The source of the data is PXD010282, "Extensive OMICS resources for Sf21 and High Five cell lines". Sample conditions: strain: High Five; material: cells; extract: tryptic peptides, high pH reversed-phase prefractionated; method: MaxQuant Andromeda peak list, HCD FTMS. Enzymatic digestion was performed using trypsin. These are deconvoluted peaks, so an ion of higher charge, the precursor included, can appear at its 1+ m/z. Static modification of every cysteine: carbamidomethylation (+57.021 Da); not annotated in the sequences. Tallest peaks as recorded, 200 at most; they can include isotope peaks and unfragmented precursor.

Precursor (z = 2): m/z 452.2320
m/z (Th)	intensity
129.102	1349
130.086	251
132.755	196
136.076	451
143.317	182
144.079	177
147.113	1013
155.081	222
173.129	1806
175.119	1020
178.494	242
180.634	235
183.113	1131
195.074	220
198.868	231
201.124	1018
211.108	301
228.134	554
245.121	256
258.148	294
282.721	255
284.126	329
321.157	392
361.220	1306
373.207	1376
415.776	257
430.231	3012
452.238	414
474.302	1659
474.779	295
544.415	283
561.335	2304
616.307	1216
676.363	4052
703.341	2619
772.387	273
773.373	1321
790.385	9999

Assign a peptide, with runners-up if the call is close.
ISSWGPEK
Confidence: 99%
Competing matches: none

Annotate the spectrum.
147.113 y1; 373.207 y3; 430.231 y4; 616.307 y5; 703.341 y6; 790.385 y7; 201.124 b2; 129.102 y1-H2O; 130.086 y1-NH3; 258.148 y2-H2O; 183.113 b2-H2O; 173.129 a2; 155.081 int GP; 284.126 int GPE

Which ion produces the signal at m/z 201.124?
The m/z 201.124 peak is b2, meaning the first 2 residues (IS), charge 1+.